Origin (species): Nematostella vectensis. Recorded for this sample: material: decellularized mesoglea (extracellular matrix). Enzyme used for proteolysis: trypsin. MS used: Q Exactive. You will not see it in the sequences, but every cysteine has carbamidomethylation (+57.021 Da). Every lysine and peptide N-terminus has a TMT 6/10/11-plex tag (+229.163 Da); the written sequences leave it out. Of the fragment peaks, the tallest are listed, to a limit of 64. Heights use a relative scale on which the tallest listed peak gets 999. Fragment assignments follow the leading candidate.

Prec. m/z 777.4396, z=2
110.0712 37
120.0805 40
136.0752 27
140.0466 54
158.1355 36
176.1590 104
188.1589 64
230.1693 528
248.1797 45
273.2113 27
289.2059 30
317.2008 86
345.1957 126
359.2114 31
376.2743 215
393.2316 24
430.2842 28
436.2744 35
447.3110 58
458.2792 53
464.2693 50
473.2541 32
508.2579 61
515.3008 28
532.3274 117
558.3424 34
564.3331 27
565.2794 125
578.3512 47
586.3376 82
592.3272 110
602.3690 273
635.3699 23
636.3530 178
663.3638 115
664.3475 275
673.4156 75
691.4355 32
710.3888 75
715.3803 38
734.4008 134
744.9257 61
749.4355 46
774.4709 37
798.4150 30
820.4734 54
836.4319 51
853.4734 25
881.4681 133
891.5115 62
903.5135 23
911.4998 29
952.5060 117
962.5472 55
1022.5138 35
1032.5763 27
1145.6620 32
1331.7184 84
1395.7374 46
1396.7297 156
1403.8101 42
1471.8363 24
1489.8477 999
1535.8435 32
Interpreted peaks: y(1) 376.27; y(3) 602.37; y(5) 820.47; y(6) 891.51; y(7) 962.55; b(1) 317.20; b(2) 464.27; b(3) 592.33; b(4) 663.36; b(5) 734.40; b(6) 881.47; b(7) 952.51; a(1) 289.21; a(2) 436.27; a(3) 564.33; a(4) 635.37; a(6) 853.47; immonium F 120.08; cleaved tag 230.17
Best hit: SFQAAFAPEK - 0.99
Modifications: only the fixed ones
Precursor mass error: -0.6 ppm
Matched intensity: 37%
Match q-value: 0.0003
Species: Nematostella vectensis
Order not fixed by the main ion series: P8-E9